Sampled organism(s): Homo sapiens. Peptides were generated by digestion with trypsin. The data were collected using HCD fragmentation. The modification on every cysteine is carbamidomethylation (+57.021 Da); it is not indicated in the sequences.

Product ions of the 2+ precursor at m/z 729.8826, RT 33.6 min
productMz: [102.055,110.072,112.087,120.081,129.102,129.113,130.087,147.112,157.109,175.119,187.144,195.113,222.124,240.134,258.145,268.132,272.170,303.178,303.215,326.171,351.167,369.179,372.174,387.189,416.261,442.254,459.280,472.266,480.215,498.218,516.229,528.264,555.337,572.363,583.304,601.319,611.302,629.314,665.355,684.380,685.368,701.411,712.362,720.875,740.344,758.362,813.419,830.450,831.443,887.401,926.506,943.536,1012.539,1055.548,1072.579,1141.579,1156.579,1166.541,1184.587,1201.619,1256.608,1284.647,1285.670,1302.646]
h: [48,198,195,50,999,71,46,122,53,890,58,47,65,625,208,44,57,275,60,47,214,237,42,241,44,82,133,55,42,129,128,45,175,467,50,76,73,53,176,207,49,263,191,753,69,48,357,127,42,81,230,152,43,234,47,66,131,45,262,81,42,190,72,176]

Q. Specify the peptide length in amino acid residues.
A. Residue count: 11.

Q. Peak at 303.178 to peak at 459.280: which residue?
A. The observed gap, 156.102, agrees with the residue mass of arginine (R), 156.101.

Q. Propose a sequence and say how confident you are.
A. {"EKEELEEIRQR": "almost certain"}

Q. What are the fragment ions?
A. 175.119 (y(1)); 303.178 (y(2)); 459.280 (y(3)); 572.363 (y(4)); 701.411 (y(5)); 830.450 (y(6)); 943.536 (y(7)); 472.266 (y(7)(2+)); 1072.579 (y(8)); 1201.619 (y(9)); 601.319 (y(9)(2+)); 665.355 (y(10)(2+)); 258.145 (b(2)); 387.189 (b(3)); 516.229 (b(4)); 629.314 (b(5)); 758.362 (b(6)); 887.401 (b(7)); 1156.579 (b(9)); 1284.647 (b(10)); 157.109 (y(1)-18); 442.254 (y(3)-17); 555.337 (y(4)-17); 684.380 (y(5)-17); 813.419 (y(6)-17); 926.506 (y(7)-17); 1055.548 (y(8)-17); 1184.587 (y(9)-17); 240.134 (b(2)-18); 369.179 (b(3)-18); 498.218 (b(4)-18); 611.302 (b(5)-18); 740.344 (b(6)-18); 102.055 (a(1)); 720.875 (p-18(2+)); 372.174 (int EEL); 112.087 (immonium R-17); 129.113 (immonium R)